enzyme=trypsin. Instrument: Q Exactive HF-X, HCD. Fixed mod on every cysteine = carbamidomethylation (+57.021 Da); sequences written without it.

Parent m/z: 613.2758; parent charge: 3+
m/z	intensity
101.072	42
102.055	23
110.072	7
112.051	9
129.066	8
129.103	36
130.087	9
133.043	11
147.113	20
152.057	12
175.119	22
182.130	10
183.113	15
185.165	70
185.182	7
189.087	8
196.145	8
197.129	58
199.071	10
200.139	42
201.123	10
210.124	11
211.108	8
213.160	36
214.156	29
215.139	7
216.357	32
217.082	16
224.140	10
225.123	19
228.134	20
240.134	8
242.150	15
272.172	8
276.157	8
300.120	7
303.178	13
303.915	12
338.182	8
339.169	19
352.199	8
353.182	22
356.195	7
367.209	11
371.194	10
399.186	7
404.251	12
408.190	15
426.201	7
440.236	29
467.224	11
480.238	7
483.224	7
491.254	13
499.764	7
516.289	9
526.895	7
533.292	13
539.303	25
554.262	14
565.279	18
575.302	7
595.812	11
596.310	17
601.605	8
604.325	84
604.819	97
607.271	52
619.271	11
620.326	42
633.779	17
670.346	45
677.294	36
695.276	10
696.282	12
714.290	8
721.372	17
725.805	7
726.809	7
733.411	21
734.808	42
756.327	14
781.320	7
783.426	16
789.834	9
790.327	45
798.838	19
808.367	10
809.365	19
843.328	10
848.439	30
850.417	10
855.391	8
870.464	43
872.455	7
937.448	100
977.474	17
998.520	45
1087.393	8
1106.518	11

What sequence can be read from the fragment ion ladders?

The precursor is at m/z 613.2758, its charge is 3+, and its neutral mass is 1836.806 Da.

y ions read from the C-terminal end; the starting point is water plus a proton (19.018):
y1 147.113: +128.095 = K
y2 276.157: +129.044 = E
y3 404.251: +128.094 = K
y4 533.292: +129.041 = E
y5 620.326: +87.034 = S
y6 733.411: +113.085 = L/I
y7 848.439: +115.028 = D
y8 977.474: +129.035 = E
y9 1106.518: +129.044 = E
How far from the last y ion to MH+? 731.29 = a gap, left open

Reading, N- to C-terminus: <731.29>EEDLSEKEK (unresolved stretches are given as masses). Leu and Ile weigh the same, so both are written L.

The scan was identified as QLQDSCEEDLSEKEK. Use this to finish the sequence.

Gap 731.29 -> QLQDSC[Carbamidomethyl] (731.291)
Peptide mass: 1836.805 Da (calculated).

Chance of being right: 0.99
Peaks accounted for:
607.271 → precursor-H2O+++
790.327 → y13-NH3++
734.808 → y12++
620.326 → y5
101.072 → a1
129.103 → y1-H2O
677.294 → y11++
848.439 → y7
214.156 → a2
102.055 → immonium E
353.182 → b3-NH3
733.411 → y6
147.113 → y1
798.838 → y13++
225.123 → b2-NH3
977.474 → y8
633.779 → y10++
242.150 → b2
554.262 → b5-H2O
533.292 → y4
404.251 → y3
1106.518 → y9
467.224 → b4-H2O
367.209 → y6++
133.043 → immonium C(cam)
843.328 → b7-H2O
224.140 → b2-H2O
130.087 → y1-NH3
789.834 → y13-H2O++
1087.393 → b9-H2O
276.157 → y2
714.290 → b6-H2O
855.391 → y14++
352.199 → b3-H2O
480.238 → y8-H2O++
725.805 → y12-H2O++
Likely interfering peptide: QVQSLMVHQR (2+), giving y1 175.119, b2 228.134, y2 303.178, b3 356.195, y3 440.236, y4 539.303, y5 670.346, y6 783.426, y7 870.464, y8 998.520